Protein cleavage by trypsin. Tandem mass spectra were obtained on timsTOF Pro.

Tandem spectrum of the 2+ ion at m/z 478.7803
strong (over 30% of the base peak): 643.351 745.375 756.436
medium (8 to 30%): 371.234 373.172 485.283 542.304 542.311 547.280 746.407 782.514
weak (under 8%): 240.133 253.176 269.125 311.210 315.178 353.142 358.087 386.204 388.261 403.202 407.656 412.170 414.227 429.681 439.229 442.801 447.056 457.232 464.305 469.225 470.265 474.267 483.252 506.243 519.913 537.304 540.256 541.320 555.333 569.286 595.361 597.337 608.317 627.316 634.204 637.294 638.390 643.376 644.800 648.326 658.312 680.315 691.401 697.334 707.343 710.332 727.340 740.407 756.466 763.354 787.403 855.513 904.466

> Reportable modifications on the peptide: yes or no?
Negative.

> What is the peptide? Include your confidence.
TVITGNPVR
Confidence: confident, 99%

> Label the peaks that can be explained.
485.283 [y4+], 542.304 [y5+ +G], 643.351 [y6+ +T], 756.436 [y7+ +I], 569.286 [b6-NH3+], 470.265 [precursor-NH3++], 269.125 [internal-GNP], 386.204 [internal-ITGN]